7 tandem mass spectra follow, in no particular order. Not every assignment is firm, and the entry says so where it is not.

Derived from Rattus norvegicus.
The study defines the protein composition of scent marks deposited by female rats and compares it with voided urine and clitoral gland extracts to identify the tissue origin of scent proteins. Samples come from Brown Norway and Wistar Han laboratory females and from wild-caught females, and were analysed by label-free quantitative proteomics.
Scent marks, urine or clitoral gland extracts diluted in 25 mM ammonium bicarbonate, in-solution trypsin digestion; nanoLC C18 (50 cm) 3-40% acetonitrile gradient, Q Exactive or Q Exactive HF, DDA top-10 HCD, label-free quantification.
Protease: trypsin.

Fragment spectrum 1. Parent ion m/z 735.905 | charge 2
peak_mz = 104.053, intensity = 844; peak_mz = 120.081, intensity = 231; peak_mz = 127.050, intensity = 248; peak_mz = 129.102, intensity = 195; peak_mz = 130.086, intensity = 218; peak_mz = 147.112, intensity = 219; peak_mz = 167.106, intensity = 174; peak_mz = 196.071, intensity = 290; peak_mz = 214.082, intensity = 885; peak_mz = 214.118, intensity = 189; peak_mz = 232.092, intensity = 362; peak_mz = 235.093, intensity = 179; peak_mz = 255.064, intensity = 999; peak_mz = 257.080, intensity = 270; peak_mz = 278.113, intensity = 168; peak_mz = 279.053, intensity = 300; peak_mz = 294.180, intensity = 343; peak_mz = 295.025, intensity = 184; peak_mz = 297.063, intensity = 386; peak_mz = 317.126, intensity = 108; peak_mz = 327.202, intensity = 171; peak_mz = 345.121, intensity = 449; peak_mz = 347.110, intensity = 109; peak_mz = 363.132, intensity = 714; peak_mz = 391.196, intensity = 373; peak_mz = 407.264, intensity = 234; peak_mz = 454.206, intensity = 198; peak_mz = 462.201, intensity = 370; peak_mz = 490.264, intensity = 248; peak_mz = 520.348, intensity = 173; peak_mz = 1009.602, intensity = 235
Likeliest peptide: [+43.0058]-TSMVLVNYLLFK
Confidence in the match: highly likely, 90%
Runners-up: none close
Chemical formula: C69H111N15O18S
Peaks accounted for: 104.053 is Imm-M, 120.081 is Imm-F, 129.102 is y1-H2O, 130.086 is y1-NH3, 147.112 is y1, 214.082 is b2-H2O, 214.118 is internal-VN, 232.092 is b2, 278.113 is internal-NY, 294.180 is y2, 327.202 is internal-LVN, 345.121 is b3-H2O, 363.132 is b3, 391.196 is internal-NYL, 407.264 is y3, 462.201 is b4, 490.264 is internal-LVNY, 520.348 is y4, 1009.602 is y8

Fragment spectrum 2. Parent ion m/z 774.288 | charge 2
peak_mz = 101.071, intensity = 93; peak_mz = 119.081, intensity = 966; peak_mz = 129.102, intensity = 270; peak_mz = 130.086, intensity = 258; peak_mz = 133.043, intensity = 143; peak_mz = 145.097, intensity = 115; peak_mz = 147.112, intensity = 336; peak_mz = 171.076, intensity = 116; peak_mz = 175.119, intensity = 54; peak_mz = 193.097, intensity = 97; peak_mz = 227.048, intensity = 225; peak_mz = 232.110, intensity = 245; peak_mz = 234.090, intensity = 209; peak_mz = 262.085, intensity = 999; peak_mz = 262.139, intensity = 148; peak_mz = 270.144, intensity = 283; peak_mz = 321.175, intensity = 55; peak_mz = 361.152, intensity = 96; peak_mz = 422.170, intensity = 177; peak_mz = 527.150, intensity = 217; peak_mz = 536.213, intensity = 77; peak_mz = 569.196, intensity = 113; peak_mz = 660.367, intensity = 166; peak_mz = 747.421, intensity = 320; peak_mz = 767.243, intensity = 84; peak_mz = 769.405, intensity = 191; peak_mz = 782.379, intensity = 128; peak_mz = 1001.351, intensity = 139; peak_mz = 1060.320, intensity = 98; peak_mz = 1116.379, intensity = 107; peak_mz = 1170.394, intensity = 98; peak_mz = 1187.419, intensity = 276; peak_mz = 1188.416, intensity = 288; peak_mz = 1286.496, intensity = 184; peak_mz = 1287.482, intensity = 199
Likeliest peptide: TC[+57.0215]VADENAENC[+57.0215]DK, carrying a sodium ion in place of a proton (+21.982 Da) at an undetermined site
Confidence in the match: highly likely, 90%
Runners-up: none close
Peaks accounted for: 129.102 is y1-H2O, 130.086 is y1-NH3, 133.043 is Imm-C(cam), 147.112 is y1, 234.090 is a2, 262.085 is b2, 262.139 is y2, 361.152 is b3, 422.170 is y3, 536.213 is y4, 1001.351 is y8, 1116.379 is y9, 1170.394 is y10-NH3, 1187.419 is y10, 1188.416 is y10 iso1, 1286.496 is y11

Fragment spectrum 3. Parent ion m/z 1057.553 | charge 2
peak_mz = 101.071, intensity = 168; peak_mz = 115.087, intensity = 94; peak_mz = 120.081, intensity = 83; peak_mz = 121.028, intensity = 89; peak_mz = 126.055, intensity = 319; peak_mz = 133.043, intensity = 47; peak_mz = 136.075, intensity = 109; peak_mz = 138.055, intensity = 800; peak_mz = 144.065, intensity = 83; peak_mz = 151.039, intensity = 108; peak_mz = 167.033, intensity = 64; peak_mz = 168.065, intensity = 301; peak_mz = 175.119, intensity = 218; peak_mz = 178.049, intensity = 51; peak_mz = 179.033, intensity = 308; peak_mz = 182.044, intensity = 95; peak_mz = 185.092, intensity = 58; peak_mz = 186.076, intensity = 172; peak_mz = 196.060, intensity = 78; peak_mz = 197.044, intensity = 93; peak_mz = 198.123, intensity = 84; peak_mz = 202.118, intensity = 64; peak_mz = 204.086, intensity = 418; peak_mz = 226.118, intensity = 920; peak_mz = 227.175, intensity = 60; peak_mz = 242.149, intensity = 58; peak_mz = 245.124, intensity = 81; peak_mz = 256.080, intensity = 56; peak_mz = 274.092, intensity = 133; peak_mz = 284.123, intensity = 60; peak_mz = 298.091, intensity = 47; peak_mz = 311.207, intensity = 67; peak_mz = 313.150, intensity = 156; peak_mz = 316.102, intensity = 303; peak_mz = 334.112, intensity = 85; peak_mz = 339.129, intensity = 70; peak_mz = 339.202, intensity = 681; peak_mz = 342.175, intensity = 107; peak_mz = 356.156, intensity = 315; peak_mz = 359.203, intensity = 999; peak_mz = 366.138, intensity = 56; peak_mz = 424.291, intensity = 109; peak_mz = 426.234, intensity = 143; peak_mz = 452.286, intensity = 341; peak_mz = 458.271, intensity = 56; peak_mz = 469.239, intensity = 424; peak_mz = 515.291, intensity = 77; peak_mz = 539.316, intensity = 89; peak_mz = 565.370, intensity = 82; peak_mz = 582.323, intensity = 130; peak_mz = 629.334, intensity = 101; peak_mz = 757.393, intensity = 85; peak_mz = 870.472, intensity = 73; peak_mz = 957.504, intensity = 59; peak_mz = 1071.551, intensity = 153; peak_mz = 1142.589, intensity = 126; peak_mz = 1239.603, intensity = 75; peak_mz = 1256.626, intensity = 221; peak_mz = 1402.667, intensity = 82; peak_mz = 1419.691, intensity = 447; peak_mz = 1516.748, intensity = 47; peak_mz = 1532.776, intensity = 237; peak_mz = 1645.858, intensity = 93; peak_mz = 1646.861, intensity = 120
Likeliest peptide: [+43.0058]-SPQLLIYNANSLQNGVPSR
Confidence in the match: more likely than not, 70%
Runners-up: none close
Peaks accounted for: 101.071 is Imm-Q, 136.075 is Imm-Y, 175.119 is y1, 245.124 is y2-NH3, 339.129 is b3-NH3, 339.202 is internal-PQL, 342.175 is y3-NH3, 356.156 is b3, 359.203 is y3, 452.286 is internal-PQLL, 458.271 is y4, 469.239 is b4, 515.291 is y5, 565.370 is internal-PQLLI, 582.323 is b5, 629.334 is y6, 757.393 is y7, 870.472 is y8, 957.504 is y9, 1071.551 is y10, 1142.589 is y11, 1239.603 is y12-NH3, 1256.626 is y12, 1402.667 is y13-NH3, 1419.691 is y13, 1532.776 is y14, 1645.858 is y15, 1646.861 is y15 iso1

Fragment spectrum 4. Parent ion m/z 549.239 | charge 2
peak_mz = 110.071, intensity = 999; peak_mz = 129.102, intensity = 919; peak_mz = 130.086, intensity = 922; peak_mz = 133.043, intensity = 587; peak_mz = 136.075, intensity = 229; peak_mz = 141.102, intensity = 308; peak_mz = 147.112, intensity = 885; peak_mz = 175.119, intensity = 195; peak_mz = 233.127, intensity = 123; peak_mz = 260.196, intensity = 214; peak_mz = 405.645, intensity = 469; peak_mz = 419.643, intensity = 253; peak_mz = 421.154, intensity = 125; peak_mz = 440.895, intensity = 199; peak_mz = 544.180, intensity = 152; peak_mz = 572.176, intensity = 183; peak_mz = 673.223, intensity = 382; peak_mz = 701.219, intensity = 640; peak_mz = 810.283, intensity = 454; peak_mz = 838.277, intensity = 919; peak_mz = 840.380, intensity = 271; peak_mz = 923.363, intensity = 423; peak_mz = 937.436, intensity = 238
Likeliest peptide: C[+57.0215]PYEEHIK with a sodium ion in place of a proton (+21.982 Da) (unlocalised)
Confidence in the match: highly likely, 90%
Runners-up: none close
Peaks accounted for: 110.071 is Imm-H, 129.102 is y1-H2O, 130.086 is y1-NH3, 133.043 is a1, 136.075 is Imm-Y, 147.112 is y1, 260.196 is y2, 419.643 is b6^2, 421.154 is b3, 544.180 is a4, 572.176 is b4, 673.223 is a5, 701.219 is b5, 810.283 is a6, 838.277 is b6, 840.380 is y6, 937.436 is y7

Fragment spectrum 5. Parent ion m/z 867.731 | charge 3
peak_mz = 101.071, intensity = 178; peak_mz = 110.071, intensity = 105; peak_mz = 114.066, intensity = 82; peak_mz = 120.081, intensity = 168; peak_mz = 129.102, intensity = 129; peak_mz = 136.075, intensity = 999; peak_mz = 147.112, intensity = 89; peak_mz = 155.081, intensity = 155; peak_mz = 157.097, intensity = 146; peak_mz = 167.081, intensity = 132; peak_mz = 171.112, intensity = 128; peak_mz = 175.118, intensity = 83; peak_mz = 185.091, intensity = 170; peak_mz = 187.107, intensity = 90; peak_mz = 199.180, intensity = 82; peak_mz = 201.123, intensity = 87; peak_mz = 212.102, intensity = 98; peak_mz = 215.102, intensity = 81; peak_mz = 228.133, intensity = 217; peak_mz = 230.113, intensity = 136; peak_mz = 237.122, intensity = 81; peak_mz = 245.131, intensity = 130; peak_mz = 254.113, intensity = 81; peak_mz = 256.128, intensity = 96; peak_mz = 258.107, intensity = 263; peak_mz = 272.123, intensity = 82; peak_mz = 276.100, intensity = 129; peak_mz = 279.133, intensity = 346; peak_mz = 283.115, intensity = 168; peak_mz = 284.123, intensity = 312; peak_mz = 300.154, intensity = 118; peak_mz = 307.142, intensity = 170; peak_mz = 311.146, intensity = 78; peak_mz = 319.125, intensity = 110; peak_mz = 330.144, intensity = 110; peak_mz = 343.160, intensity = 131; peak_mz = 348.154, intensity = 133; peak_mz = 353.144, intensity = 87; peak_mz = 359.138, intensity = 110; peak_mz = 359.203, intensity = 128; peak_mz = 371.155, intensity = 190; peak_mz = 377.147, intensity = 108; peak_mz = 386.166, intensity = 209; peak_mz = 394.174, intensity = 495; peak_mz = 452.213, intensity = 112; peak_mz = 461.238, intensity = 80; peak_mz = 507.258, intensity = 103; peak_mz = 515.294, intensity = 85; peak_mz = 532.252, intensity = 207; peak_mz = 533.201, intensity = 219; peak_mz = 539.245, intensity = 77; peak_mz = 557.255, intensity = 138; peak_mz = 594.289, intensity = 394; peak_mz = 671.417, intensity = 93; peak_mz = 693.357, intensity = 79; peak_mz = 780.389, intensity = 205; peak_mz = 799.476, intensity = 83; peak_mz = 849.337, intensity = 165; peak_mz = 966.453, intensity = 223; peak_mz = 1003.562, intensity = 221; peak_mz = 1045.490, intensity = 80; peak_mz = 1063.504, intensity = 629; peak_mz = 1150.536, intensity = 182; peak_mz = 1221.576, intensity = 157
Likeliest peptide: [+43.0058]-DVQM[+15.9949]TQSPSYLAASPGESVSISC[+57.0215]K
Confidence in the match: highly likely, 85%
Runners-up: none close
Chemical formula: C107H173N29O42S2
Peaks accounted for: 101.071 is Imm-Q, 129.102 is y1-H2O, 136.075 is Imm-Y, 147.112 is y1, 155.081 is internal-PG, 157.097 is internal-SP-CO, 167.081 is internal-SP-H2O, 185.091 is internal-SP, 187.107 is internal-SV, 201.123 is internal-SI, 228.133 is internal-VQ, 230.113 is a2, 254.113 is internal-SPS-H2O, 256.128 is internal-ASP, 258.107 is b2, 272.123 is internal-SPS, 276.100 is internal-QM[+15.9949], 284.123 is internal-PGE, 307.142 is y2, 330.144 is internal-PSY-H2O, 348.154 is internal-PSY, 371.155 is internal-SPGE, 377.147 is y3-NH3, 386.166 is b3, 394.174 is y3, 461.238 is internal-PSYL, 507.258 is y4, 532.252 is y10^2, 533.201 is b4, 557.255 is internal-PGESVS, 594.289 is y5, 693.357 is y6, 780.389 is y7, 849.337 is b7, 966.453 is y9, 1045.490 is y10-H2O, 1063.504 is y10, 1150.536 is y11, 1221.576 is y12

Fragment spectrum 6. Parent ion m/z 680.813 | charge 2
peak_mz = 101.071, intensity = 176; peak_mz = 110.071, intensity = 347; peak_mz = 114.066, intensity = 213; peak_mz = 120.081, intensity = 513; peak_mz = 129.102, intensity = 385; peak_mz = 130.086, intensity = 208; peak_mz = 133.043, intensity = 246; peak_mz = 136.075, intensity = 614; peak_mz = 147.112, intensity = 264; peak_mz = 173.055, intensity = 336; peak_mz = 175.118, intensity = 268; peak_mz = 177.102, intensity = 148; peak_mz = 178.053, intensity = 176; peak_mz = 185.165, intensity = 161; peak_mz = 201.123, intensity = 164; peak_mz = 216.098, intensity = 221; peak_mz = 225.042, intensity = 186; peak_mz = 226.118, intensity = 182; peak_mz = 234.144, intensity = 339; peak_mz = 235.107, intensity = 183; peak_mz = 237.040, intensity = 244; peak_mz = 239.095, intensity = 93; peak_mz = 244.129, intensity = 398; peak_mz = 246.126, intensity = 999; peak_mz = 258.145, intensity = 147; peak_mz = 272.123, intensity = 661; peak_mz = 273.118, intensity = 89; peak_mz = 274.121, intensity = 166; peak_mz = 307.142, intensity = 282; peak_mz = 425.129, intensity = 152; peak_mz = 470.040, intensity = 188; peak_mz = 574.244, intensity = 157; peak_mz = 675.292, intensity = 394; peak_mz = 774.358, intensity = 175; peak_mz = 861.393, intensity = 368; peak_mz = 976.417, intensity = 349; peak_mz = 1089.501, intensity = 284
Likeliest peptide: DGVLDSVTD[-18.0106]QDSK
Confidence in the match: about even, 45%
Runners-up: DGVLDSVTDQD[-18.0106]SK (about even, 40%)
Peaks accounted for for the leading candidate: 101.071 is Imm-Q, 129.102 is y1-H2O, 130.086 is y1-NH3, 147.112 is y1, 173.055 is b2, 234.144 is y2, 244.129 is a3, 272.123 is b3, 574.244 is y5, 675.292 is y6, 774.358 is y7, 861.393 is y8, 976.417 is y9, 1089.501 is y10

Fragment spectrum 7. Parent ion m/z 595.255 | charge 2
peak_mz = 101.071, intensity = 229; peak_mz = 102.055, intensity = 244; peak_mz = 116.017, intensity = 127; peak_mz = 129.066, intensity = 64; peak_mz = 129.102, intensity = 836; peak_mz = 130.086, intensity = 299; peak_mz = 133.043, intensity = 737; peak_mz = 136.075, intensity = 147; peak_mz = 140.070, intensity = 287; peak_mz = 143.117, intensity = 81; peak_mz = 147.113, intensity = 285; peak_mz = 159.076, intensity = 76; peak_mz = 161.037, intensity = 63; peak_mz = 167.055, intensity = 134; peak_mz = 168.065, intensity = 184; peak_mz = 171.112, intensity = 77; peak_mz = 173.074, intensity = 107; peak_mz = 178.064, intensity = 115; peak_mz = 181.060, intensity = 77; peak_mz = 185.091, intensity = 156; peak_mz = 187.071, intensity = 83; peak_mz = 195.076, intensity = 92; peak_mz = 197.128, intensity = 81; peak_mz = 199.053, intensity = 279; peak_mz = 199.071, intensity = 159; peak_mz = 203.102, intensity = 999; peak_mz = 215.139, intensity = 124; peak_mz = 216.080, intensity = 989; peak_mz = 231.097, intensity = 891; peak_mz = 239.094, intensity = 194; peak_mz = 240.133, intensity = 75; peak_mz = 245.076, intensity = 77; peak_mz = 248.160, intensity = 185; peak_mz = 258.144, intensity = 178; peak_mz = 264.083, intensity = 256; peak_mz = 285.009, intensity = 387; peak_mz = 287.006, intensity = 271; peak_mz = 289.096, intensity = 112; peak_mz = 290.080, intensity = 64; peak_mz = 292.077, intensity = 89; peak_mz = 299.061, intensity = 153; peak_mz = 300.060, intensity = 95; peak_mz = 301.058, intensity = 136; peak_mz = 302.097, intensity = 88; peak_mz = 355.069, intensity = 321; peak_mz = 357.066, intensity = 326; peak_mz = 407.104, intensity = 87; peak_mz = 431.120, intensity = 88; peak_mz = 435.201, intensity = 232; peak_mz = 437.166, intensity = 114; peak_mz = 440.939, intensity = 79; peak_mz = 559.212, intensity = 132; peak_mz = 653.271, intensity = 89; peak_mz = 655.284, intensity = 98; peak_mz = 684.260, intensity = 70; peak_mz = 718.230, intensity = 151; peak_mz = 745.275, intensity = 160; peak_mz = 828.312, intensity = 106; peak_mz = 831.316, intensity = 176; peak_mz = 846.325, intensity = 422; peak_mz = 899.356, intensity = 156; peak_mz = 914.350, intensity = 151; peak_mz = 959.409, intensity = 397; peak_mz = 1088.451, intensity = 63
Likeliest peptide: TELTADC[+57.0215]ETK with a sodium ion in place of a proton (+21.982 Da) (unlocalised)
Confidence in the match: highly likely, 90%
Runners-up: none close
Peaks accounted for: 102.055 is Imm-E, 129.102 is y1-H2O, 130.086 is y1-NH3, 133.043 is Imm-C(cam), 147.113 is y1, 203.102 is a2, 231.097 is b2, 248.160 is y2, 559.212 is y4, 745.275 is y6, 828.312 is y7-H2O, 846.325 is y7, 959.409 is y8, 1088.451 is y9